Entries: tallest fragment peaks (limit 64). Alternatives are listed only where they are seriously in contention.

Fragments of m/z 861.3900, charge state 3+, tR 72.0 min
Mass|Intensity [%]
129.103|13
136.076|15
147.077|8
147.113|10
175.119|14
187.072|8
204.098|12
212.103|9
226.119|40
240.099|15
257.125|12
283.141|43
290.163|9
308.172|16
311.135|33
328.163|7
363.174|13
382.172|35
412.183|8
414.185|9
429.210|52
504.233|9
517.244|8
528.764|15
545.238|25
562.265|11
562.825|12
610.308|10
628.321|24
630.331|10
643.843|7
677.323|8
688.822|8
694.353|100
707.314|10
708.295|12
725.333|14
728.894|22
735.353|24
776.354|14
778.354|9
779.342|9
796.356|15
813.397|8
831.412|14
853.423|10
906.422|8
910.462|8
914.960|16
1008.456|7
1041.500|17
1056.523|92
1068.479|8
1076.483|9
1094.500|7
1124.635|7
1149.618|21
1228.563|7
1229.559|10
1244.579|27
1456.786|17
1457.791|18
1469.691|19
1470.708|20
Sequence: QQAAYYAQTSPQGMPQHPPAPQGQ at M+1
P(correct): 85%
Also possible: QQAAYYAQ(+0.98)TSPQGMPQHPPAPQGQ 5%
PTMs: none
Elemental formula: C112H165N33O36S
Explained intensity: 66%
Precursor neutral mass: 2581.148 Da (M+1 peak)
Fragment assignments (top candidate):
imm Y: 136.076
y1: 147.077
y2-NH3: 187.072
y2: 204.098
internal PQ: 226.119
b2-NH3: 240.099
b2: 257.125
internal PQG: 283.141
b3-NH3: 311.135
b3: 328.163
b4-NH3: 382.172
y4-NH3: 412.183
y4: 429.210
y10++: 528.764
b5-NH3: 545.238
b5: 562.265
internal PQHPPA: 628.321
y7-NH3: 677.323
y7: 694.353
b6-H2O: 707.314
b6-NH3: 708.295
b6: 725.333
y14++: 735.353
b7-H2O: 778.354
b7-NH3: 779.342
b7: 796.356
y8: 831.412
y10: 1056.523
b20-NH3++: 1068.479
b10-H2O: 1094.500
y12: 1244.579
y14: 1469.691

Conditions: The sample was taken from Homo sapiens. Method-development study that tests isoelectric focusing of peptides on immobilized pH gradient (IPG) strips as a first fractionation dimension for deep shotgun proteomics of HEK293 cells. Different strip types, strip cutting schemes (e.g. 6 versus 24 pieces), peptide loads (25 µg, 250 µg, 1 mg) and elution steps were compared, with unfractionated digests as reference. Conditions of this sample: run type: fraction series; strain: HEK293; material: cells; dose: 250 µg peptide; fraction: 06. These are HCD spectra.